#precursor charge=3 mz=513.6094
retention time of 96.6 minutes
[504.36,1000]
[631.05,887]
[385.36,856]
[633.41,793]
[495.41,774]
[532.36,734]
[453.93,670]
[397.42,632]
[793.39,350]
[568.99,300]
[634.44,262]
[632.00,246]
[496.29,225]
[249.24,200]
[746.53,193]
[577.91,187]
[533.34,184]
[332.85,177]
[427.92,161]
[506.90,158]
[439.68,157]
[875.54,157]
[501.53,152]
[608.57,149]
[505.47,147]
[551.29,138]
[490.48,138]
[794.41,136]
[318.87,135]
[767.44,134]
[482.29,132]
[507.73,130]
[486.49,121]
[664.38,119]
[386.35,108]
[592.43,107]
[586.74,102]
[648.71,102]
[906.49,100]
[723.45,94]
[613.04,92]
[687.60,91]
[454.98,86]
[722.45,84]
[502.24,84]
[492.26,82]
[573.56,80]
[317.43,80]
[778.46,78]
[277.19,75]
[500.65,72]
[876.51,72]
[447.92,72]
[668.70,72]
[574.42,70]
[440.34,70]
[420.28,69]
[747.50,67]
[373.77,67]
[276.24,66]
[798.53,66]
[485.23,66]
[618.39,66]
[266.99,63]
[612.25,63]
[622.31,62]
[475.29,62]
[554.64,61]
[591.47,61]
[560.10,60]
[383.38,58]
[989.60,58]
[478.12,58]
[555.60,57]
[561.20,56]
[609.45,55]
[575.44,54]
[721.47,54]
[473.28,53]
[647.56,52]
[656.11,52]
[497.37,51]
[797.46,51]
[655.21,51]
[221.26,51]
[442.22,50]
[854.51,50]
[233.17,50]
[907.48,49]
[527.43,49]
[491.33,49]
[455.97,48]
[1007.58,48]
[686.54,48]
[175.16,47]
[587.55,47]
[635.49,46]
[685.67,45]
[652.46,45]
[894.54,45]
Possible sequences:
1) PANHMIEITFPIR (confident)
Modifications: none
Molecular formula: C70H111N19O18S
Precursor error: -0.7 ppm
Intensity explained: 50%
Cleavages seen: 9 of 12
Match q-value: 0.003
Protein match: glutamate dehydrogenase [NAD(P)(+)] (CGI_10017227, K1QRQ2)
Position in protein: 94-106
Species: Magallana gigas
Explained peaks: 175.16 -> y1 +R; 385.36 -> y3 +PI; 532.36 -> y4 +F; 633.41 -> y5 +T; 317.43 -> y5^2; 746.53 -> y6 +I; 373.77 -> y6^2; 875.54 -> y7 +E; 721.47 -> y12^2; 420.28 -> b4; 551.29 -> b5 +M; 664.38 -> b6 +I; 332.85 -> b6^2; 793.39 -> b7 +E; 397.42 -> b7^2; 906.49 -> b8 +I; 453.93 -> b8^2; 1007.58 -> b9 +T; 504.36 -> b9^2; 577.91 -> b10^2 +F; 568.99 -> b10-18^2; 386.35 -> y3+i; 533.34 -> y4+i; 634.44 -> y5+i; 747.50 -> y6+i; 794.41 -> b7+i; 876.51 -> y7+i; 907.48 -> b8+i

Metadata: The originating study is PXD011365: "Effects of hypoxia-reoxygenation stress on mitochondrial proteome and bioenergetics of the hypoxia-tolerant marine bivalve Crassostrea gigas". Organism(s): Magallana gigas. Recorded for this sample: material: gill mitochondria; extract: phosphoprotein-enriched mitochondrial proteins. Digestion: trypsin. MS/MS fragmentation: CID. Fragment masses are of low resolution, good to about 0.5 m/z.